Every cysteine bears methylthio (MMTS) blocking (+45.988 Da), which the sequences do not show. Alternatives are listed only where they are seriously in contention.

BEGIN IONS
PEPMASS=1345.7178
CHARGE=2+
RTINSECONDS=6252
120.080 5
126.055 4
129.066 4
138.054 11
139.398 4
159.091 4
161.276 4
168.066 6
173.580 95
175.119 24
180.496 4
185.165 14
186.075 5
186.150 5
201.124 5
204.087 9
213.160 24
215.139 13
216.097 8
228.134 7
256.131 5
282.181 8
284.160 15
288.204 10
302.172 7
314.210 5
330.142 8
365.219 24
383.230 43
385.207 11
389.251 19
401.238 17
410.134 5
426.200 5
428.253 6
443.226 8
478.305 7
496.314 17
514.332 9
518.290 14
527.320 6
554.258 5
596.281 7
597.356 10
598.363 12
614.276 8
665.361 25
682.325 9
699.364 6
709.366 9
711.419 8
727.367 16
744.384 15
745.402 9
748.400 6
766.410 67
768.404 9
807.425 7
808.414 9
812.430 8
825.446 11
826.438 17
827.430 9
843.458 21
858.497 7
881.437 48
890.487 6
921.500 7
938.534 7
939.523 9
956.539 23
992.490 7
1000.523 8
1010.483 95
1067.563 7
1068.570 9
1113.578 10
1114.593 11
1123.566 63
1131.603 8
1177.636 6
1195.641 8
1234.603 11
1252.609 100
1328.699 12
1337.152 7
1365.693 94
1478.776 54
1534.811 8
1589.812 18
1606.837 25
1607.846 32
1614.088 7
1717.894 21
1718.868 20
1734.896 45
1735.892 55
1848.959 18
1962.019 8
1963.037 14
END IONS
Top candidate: VISTITNNIQQIIEIEDTFETLR - firm, 99%
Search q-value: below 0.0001
From protein: Transforming growth factor-beta-induced protein ig-h3 (Tgfbi, P82198)
Protein positions: 235-257
Protein's organism: Mus musculus
Observed mass: 2689.421 Da
Peak labels:
m/z 120.080: immonium F
m/z 175.119: y1+
m/z 185.165: a2+
m/z 201.124: IS internal
m/z 213.160: b2+
m/z 215.139: TI internal
m/z 216.097: TN internal
m/z 228.134: NI internal
m/z 282.181: b3-H2O+
m/z 284.160: IST-H2O internal
m/z 288.204: y2+
m/z 302.172: IST internal
m/z 330.142: TNN internal
m/z 383.230: b4-H2O+
m/z 389.251: y3+
m/z 401.238: b4+
m/z 443.226: ITNN internal
m/z 496.314: b5-H2O+
m/z 518.290: y4+
m/z 597.356: b6-H2O+
m/z 665.361: y5+
m/z 748.400: y6-H2O+
m/z 766.410: y6+
m/z 825.446: b8-H2O+
m/z 826.438: b8-NH3+
m/z 843.458: b8+
m/z 881.437: y7+
m/z 938.534: b9-H2O+
m/z 939.523: b9-NH3+
m/z 956.539: b9+
m/z 1010.483: y8+
m/z 1067.563: b10-NH3+
m/z 1068.570: b10-NH3+ iso1
m/z 1123.566: y9+
m/z 1195.641: b11-NH3+
m/z 1234.603: y10-H2O+
m/z 1252.609: y10+
m/z 1365.693: y11+
m/z 1478.776: y12+
m/z 1589.812: y13-NH3+
m/z 1606.837: y13+
m/z 1607.846: y13+ iso1
m/z 1734.896: y14+
m/z 1735.892: y14+ iso1
m/z 1962.019: y16+
m/z 1963.037: y16+ iso1

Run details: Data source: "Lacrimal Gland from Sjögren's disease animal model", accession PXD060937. Source organism: Mus musculus. Sample conditions: material: lacrimal gland; strain: NOR/LtJ (NOD-derived); health: Sjögren's disease model (dry eye); time: 38 weeks of age; extract: urea lysate, S-Trap tryptic digest. Protein digestion was performed with trypsin. Spectra were acquired by HCD fragmentation; the instrument was Orbitrap Fusion ETD.